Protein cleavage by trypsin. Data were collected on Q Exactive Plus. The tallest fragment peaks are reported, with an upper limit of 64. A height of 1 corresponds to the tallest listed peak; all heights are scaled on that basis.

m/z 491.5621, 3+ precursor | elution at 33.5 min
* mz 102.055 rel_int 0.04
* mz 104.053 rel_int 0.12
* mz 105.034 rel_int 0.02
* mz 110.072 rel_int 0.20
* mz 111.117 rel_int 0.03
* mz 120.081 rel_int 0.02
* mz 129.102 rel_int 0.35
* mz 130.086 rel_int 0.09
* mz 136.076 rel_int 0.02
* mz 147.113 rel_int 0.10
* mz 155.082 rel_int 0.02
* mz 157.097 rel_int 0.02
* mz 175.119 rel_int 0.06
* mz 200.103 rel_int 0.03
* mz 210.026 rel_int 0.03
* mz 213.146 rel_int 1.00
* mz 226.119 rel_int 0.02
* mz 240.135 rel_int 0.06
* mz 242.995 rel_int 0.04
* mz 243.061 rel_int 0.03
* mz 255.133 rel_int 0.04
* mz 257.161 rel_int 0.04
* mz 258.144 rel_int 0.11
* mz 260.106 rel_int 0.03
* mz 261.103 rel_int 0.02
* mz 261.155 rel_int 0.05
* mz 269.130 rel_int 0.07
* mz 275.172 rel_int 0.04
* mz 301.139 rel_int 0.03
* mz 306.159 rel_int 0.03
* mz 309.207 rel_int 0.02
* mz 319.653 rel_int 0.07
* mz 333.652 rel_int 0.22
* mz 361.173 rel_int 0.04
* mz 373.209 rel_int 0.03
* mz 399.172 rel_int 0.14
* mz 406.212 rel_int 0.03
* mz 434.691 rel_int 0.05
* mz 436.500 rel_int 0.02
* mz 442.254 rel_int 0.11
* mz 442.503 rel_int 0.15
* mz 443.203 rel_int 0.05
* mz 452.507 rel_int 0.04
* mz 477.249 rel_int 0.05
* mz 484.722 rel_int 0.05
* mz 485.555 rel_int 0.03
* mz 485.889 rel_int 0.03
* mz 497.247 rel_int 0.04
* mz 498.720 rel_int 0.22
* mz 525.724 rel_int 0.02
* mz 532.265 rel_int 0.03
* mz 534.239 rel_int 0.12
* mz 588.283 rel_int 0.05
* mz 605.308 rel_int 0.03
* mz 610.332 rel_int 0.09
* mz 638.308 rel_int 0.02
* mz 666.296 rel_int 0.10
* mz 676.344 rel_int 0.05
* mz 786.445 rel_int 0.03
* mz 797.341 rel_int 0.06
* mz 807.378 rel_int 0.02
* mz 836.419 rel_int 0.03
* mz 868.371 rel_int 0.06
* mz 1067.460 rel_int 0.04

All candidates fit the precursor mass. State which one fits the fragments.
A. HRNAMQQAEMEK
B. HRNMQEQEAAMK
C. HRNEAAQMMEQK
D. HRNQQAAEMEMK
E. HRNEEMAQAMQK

E (HRNEEMAQAMQK).

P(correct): 99%
Peaks accounted for: 147.11 -> y1, 275.17 -> y2, 406.21 -> y3, 477.25 -> y4, 605.31 -> y5, 676.34 -> y6, 807.38 -> y7, 269.13 -> b4^2, 666.30 -> b5, 333.65 -> b5^2, 797.34 -> b6, 399.17 -> b6^2, 868.37 -> b7, 434.69 -> b7^2, 498.72 -> b8^2, 1067.46 -> b9, 534.24 -> b9^2, 129.10 -> y1-H2O, 130.09 -> y1-NH3, 257.16 -> y2-H2O, 258.14 -> y2-NH3, 588.28 -> y5-NH3, 525.72 -> b9-NH3^2, 485.56 -> p-H2O^3, 485.89 -> p-NH3^3, 200.10 -> int(AQ), 260.11 -> int(MQ), 102.06 -> imm(E), 104.05 -> imm(M), 110.07 -> imm(H)